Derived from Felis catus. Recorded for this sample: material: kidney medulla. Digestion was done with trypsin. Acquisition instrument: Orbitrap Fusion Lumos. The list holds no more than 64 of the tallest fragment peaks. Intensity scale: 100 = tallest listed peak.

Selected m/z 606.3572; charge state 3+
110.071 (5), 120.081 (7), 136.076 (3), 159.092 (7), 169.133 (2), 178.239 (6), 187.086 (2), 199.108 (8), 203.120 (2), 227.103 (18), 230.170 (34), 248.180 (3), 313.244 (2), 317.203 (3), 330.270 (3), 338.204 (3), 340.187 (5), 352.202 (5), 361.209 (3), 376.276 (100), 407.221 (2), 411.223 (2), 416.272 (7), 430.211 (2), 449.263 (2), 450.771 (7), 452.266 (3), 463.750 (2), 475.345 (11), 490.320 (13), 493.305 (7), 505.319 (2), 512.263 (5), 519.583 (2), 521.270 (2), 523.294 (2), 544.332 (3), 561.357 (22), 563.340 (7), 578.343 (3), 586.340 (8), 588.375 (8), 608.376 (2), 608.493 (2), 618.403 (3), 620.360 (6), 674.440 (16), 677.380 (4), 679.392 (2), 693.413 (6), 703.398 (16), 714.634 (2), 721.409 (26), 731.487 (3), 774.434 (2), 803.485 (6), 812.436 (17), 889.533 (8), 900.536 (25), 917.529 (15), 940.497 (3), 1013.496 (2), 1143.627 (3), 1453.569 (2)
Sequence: (tmt)-SVFGTPVPELANK(tmt)
How sure: 99%
Calculated monoisotopic mass: 1816.0500 Da | Explained intensity: 70% | Bonds covered: 11 of 12 | Protein: RAN binding protein 2 (RANBP2, A0ABI7W1R7) | Protein positions: 1136-1148 | Protein's organism: Felis catus | Observed mass: 1816.050 Da | Residues whose order the peaks leave open: P6-V7
Assignments: 376.276 -> y1, 230.170 -> whole tag, 721.409 -> b5, 900.536 -> y6, 561.357 -> y3, 227.103 -> int. PE, 674.440 -> y4, 703.398 -> b5-18, 917.529 -> b7, 490.320 -> y2, 889.533 -> a7, 199.108 -> int. TP, 563.340 -> b3, 120.081 -> immonium F, 450.771 -> y6^2, 416.272 -> b2, 693.413 -> a5, 803.485 -> y5, 620.360 -> b4, 340.187 -> int. PEL, 1143.627 -> b9, 317.203 -> b1, 544.332 -> y3-17, 411.223 -> int. PELA